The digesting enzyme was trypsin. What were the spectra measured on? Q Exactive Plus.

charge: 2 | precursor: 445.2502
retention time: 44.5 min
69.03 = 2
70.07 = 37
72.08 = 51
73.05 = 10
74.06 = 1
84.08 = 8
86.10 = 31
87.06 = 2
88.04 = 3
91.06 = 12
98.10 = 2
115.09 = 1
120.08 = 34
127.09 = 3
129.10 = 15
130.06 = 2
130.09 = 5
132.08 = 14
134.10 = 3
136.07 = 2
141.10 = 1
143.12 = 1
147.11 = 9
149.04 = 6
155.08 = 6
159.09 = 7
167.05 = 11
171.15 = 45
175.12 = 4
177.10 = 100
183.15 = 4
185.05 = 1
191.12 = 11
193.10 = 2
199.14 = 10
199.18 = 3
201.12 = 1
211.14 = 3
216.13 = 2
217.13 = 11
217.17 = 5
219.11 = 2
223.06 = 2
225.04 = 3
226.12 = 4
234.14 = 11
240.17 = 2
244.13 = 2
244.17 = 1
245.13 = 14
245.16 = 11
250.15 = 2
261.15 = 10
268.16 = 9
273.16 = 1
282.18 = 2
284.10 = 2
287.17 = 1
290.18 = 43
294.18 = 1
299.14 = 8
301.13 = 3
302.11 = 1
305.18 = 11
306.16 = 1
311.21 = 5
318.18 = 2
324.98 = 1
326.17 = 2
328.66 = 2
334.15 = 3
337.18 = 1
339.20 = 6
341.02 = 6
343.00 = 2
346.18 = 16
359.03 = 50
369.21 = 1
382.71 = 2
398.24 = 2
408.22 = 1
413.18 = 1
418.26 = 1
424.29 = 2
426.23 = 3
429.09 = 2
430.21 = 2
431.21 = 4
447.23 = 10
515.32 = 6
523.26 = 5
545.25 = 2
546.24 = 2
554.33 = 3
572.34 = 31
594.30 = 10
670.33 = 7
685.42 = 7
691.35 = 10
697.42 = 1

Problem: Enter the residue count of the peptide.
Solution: Residues: 7.

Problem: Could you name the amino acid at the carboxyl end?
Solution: Residue: lysine (K).

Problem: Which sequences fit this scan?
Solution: VVPFWNK (prob. 0.98)

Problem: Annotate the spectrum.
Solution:
70.07  Imm-P
72.08  Imm-V
84.08  Imm-K-NH3
87.06  Imm-N
120.08  Imm-F
129.10  y(1)-H2O
130.09  y(1)-NH3
147.11  y(1)
159.09  Imm-W
171.15  a(2)
199.14  b(2)
244.13  y(2)-NH3
261.15  y(2)
346.18  y(5)(2+)
430.21  y(3)-NH3
431.21  PFW internal
447.23  y(3)
545.25  PFWN internal
594.30  y(4)
691.35  y(5)

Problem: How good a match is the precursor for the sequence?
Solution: The error is +0.1 ppm relative to the theoretical m/z of 445.2502.

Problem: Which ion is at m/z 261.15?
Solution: At m/z 261.15 the ion is y(2), which denotes the last 2 residues (NK), charge 1+.

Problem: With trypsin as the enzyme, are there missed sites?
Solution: Count: 0.

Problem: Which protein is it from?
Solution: Phosphoglycerate mutase (PGAM_6, B7FU06), residues 186 to 192.